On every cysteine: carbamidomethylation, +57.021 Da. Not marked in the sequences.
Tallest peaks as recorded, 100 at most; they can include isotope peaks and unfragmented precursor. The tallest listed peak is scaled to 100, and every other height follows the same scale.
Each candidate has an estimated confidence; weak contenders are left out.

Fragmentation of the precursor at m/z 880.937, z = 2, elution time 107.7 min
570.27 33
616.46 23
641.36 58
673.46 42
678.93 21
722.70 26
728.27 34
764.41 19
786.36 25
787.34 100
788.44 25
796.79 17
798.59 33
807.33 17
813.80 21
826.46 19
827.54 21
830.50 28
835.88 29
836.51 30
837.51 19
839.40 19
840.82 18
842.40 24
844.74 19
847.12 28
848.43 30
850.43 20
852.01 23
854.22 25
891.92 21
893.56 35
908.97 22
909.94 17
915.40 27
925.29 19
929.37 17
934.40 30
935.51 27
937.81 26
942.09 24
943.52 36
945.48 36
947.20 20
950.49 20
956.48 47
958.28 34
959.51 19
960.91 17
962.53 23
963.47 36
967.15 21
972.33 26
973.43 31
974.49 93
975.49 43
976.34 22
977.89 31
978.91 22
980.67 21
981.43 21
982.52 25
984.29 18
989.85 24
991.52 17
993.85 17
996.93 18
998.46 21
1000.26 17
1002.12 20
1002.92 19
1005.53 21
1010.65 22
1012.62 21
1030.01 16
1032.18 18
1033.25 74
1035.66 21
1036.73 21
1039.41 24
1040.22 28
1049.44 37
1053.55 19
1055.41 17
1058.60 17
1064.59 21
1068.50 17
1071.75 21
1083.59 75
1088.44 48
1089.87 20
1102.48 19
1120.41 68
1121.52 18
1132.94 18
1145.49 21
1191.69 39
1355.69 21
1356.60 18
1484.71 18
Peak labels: 673.46 is y6; 787.34 is y7 +N; 1033.25 is y9 +FV; 1120.41 is y10 +S; 1191.69 is y11 +A; 570.27 is b6; 641.36 is b7 +A; 728.27 is b8 +S; 974.49 is b10 +FV; 1088.44 is b11 +N; 1145.49 is b12 +G; 1355.69 is b14 +PI; 1484.71 is b15 +E; 956.48 is b10-H2O; 788.44 is y7 iso1; 975.49 is b10 iso1; 1121.52 is y10 iso1; 1356.60 is b14 iso1
Top candidate: DAAKALASFVNGPIEEQ(+0.98) (prob. 0.99)
Modified residues: deamidation on Q17 | Formula: C77H121N19O28 | Calculated mass: 1759.8628 Da | Matched intensity: 29% | Backbone bonds with an ion: 8 of 16 | From protein: Elongation factor 3 (tef3, O94489) | Residues: 31-47 | Organism: Schizosaccharomyces pombe | Order not shown by the fragments: D1-L6, F9-V10, P13-I14, E16-Q17

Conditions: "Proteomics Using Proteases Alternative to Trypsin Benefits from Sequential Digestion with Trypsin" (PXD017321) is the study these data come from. The material is from Schizosaccharomyces pombe OY26. Recorded for this sample: strain: oy26; material: whole cell lysate; extract: in-gel digest with AspN. Proteins were proteolysed with Asp-N. Instrument: LTQ Orbitrap Elite; fragmentation: CID. Fragments were measured at unit resolution, so match them within 0.5 m/z.